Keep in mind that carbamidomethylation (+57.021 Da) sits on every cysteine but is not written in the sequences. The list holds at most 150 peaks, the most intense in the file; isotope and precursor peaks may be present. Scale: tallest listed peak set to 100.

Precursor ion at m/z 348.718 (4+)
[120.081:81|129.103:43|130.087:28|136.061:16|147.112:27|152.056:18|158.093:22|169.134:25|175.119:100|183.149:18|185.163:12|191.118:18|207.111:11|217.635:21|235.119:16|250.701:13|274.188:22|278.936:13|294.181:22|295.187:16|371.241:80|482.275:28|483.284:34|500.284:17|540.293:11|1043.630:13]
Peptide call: KRPLLQGVEPVR (90%)
Calculated monoisotopic mass: 1390.8409 Da | Cleavages seen: 4 of 11 | Protein: Shikimate kinase 1 (aroK, B4F0B0) | Protein positions: 119-130
Fragment assignments:
y_1 175.119
y_2 274.188
y_3 371.241
y_4 500.284
y_1-17 158.093
y_4-18 482.275

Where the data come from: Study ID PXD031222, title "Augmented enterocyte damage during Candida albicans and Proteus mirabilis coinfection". Species in the dataset: Candida albicans and Proteus mirabilis HI4320. Conditions of this sample: strain: HI4320; medium: KBM cell culture medium; treatment: none (unconditioned medium); time: 5 h. The digestion used trypsin. Tandem mass spectra were obtained on Q Exactive HF.